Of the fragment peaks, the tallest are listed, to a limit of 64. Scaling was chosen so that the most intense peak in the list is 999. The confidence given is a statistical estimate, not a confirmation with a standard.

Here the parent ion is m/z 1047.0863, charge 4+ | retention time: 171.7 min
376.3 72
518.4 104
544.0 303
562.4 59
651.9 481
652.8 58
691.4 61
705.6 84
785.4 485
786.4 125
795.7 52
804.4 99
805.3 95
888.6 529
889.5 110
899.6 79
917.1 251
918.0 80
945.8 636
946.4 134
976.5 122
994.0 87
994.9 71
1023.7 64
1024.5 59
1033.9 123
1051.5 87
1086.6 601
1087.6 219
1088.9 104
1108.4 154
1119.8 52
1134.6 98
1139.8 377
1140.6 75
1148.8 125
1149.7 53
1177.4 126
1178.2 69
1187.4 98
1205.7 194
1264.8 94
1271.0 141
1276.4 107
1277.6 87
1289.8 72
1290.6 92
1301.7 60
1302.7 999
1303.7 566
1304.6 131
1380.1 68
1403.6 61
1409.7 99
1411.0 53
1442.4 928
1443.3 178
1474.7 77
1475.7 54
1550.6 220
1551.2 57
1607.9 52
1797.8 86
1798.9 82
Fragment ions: 376.3 (y1 +K[TMT6plex]); 562.4 (y3 +SV); 1086.6 (y9); 544.0 (y9^2); 1409.7 (y12 +PLL); 705.6 (y12^2); 1607.9 (y14 +PT); 804.4 (y14^2); 888.6 (y16^2 +PA); 917.1 (y17^2 +G); 945.8 (y18^2 +G); 1187.4 (y23^2); 1301.7 (y26^2 +ATG); 1442.4 (y29^2 +PPS); 785.4 (b6); 1302.7 (b11); 651.9 (b11^2); 1148.8 (b22^2); 1177.4 (b23^2 +G); 1205.7 (b24^2 +G); 1289.8 (b26^2 +PA); 1550.6 (b31^2); 1139.8 (b22-H2O^2); 786.4 (b6 M+1); 1087.6 (y9 M+1); 1303.7 (b11 M+1)
Plausible peptides:
#1 [TMT6plex]-ASPATQPPPLLPPSATGPDATVGGPAPTPLLPPSATASVK[TMT6plex] (confidence 90%)
Modifications: a TMT 6/10/11-plex tag on the N-terminus and a TMT 6/10/11-plex tag on K40
Theoretical neutral mass: 4184.3139 Da
Precursor mass error: +0.5 ppm
Intensity explained: 70%
From protein: KH domain-containing, RNA-binding, signal transduction-associated protein 1 (KHDRBS1, Q07666)
Protein positions: 57-96
Observed mass: 4184.316 Da

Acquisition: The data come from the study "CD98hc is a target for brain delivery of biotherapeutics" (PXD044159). Organism of origin: Homo sapiens. Brain capillaries lysed in DDM buffer, sonicated, reduced/alkylated, TCA-precipitated, LysC/trypsin digested, TMT 10-plex labelled, pooled, high-pH reversed-phase fractionated into 8 fractions; LC-MS2/MS3 on Orbitrap Fusion. Proteolysis: trypsin. For these measurements the instrument was Orbitrap Fusion and fragmentation was done by CID. MS2 resolution: low (0.5 m/z tolerance).